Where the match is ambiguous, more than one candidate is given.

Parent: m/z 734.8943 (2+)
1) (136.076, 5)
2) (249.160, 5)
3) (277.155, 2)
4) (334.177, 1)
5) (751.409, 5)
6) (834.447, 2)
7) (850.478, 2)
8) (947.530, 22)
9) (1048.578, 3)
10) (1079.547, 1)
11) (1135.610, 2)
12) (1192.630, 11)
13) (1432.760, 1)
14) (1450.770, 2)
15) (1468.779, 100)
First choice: YLGSTPVGSGVYRL - 0.90
Mods: none | Elemental formula: C67H105N17O20 | Mass error: +1.3 ppm | Protein's organism: Homo sapiens | Precursor neutral mass: 1467.774 Da | Order taken from the database: Y1-L2, G8-L14
Fragment assignments: 136.076 (imm. Y); 249.160 (a2); 277.155 (b2); 334.177 (b3); 751.409 (y7); 850.478 (y8); 947.530 (y9); 1048.578 (y10); 1135.610 (y11); 1192.630 (y12); 1468.779 (parent)

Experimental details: In terms of species, the sample is from Homo sapiens. Digestion: none; peptides measured without protease treatment. MS instrument: Orbitrap Fusion.